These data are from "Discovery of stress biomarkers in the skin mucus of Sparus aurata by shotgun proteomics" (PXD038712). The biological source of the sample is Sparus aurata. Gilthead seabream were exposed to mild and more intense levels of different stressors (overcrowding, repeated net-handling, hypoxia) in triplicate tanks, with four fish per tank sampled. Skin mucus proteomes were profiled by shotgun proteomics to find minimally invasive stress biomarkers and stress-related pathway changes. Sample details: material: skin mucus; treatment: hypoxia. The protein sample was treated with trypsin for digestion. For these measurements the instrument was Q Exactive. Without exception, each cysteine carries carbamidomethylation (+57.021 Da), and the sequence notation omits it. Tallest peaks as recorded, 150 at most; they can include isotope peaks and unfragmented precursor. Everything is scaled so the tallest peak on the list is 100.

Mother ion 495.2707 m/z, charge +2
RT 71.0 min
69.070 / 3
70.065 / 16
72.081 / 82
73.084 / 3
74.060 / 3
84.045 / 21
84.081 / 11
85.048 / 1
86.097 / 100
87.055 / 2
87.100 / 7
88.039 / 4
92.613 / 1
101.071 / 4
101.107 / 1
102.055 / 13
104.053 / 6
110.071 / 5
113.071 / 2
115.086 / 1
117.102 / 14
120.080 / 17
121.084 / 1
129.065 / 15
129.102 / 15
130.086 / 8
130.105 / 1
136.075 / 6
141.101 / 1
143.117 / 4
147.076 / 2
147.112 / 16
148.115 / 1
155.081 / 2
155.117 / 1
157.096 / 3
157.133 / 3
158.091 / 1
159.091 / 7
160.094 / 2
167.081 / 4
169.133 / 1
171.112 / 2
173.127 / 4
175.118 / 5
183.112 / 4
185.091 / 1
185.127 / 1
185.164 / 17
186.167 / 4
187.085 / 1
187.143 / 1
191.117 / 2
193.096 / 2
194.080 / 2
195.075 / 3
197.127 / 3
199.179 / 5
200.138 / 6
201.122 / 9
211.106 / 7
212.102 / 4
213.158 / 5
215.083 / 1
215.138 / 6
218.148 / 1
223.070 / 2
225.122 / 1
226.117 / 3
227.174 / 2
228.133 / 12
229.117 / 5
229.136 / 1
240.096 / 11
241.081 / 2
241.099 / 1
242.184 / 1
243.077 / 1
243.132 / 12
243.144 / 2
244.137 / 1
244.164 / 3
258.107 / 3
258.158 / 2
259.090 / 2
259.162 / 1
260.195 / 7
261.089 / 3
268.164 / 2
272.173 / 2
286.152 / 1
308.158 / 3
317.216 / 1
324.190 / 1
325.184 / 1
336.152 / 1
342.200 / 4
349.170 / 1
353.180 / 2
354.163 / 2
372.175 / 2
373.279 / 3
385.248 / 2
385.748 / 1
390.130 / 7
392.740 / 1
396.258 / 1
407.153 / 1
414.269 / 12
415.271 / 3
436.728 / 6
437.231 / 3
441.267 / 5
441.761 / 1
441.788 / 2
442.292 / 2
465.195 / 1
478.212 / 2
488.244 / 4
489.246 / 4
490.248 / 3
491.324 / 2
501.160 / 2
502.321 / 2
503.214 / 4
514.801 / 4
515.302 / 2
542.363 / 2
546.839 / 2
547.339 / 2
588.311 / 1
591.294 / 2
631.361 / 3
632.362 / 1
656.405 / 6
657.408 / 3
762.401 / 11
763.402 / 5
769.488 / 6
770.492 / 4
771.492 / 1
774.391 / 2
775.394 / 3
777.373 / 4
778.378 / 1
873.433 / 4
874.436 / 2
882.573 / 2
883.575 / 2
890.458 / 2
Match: VQMEELLK (0.99)
Elemental formula: C43H76N10O14S
Theoretical neutral mass: 988.5263 Da
Error: +0.5 ppm
Cleavages seen: 7 of 7
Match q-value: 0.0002
Measured neutral mass: 988.527 Da
Fragment matches: 147.112 is y1, 260.195 is y2, 373.279 is y3, 502.321 is y4, 631.361 is y5, 762.401 is y6, 890.458 is y7, 228.133 is b2, 129.102 is y1-H2O, 130.086 is y1-NH3, 242.184 is y2-H2O, 873.433 is y7-NH3, 436.728 is y7-H2O^2, 211.106 is b2-NH3, 200.138 is a2, 199.179 is LL-CO internal, 215.138 is EL-CO internal, 225.122 is EL-H2O internal, 227.174 is LL internal, 241.081 is EE-H2O internal, 243.077 is ME-H2O internal, 243.132 is EL internal, 259.090 is EE internal, 261.089 is ME internal, 354.163 is EEL-H2O internal, 372.175 is EEL internal, 390.130 is MEE internal, 503.214 is MEEL internal, 72.081 is V immonium, 84.045 is E-H2O immonium, 84.081 is K-NH3 immonium, 86.097 is L/I immonium, 101.071 is Q immonium, 101.107 is K immonium, 102.055 is E immonium, 104.053 is M immonium, 73.084 is V immonium iso1, 85.048 is E-H2O immonium iso1, 87.100 is L/I immonium iso1, 130.105 is y1-H2O iso1, 148.115 is y1 iso1, 229.136 is b2 iso1, 244.137 is EL internal iso1, 437.231 is y7-H2O^2 iso1, 632.362 is y5 iso1, 763.402 is y6 iso1, 874.436 is y7-NH3 iso1